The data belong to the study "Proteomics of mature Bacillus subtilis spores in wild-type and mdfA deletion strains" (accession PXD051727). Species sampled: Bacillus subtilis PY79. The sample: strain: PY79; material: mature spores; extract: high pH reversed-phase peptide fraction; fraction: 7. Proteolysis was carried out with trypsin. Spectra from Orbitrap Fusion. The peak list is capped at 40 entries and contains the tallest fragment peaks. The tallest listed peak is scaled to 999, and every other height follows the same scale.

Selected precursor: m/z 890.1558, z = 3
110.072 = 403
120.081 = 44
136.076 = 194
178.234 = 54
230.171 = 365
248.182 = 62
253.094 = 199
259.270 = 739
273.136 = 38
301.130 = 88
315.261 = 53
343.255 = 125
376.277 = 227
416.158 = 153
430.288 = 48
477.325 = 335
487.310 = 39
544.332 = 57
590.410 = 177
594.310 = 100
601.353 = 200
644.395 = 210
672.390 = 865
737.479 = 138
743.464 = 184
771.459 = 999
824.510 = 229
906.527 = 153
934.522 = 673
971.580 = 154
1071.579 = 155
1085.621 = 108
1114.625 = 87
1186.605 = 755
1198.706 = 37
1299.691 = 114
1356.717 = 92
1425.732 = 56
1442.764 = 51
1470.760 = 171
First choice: (tmt)-LSGGGAVYHDLGNLNFSFITK(tmt)
Probability: 99%
Runners-up: nothing close
Modified residues: a TMT 6/10/11-plex tag on the N-terminus and a TMT 6/10/11-plex tag on K21
Precursor mass error: +1.1 ppm
Intensity explained: 88%
Bonds covered: 20 of 20
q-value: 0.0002
Protein match: Lipoate-protein ligase LplJ (lplJ, O07608)
Protein's organism: Bacillus subtilis
Interpreted peaks:
| m/z | ion |
|---|---|
| 376.277 | y1 |
| 477.325 | y2 |
| 590.410 | y3 |
| 737.479 | y4 |
| 824.510 | y5 |
| 971.580 | y6 |
| 1085.621 | y7 |
| 1198.706 | y8 |
| 343.255 | b1 |
| 430.288 | b2 |
| 487.310 | b3 |
| 544.332 | b4 |
| 601.353 | b5 |
| 672.390 | b6 |
| 771.459 | b7 |
| 934.522 | b8 |
| 1071.579 | b9 |
| 1186.605 | b10 |
| 1299.691 | b11 |
| 1356.717 | b12 |
| 1470.760 | b13 |
| 315.261 | a1 |
| 644.395 | a6 |
| 743.464 | a7 |
| 906.527 | a8 |
| 1442.764 | a13 |
| 253.094 | internal HD |
| 273.136 | internal YH-CO |
| 301.130 | internal YH |
| 416.158 | internal YHD |
| 110.072 | H immonium |
| 120.081 | F immonium |
| 136.076 | Y immonium |
| 230.171 | whole tag |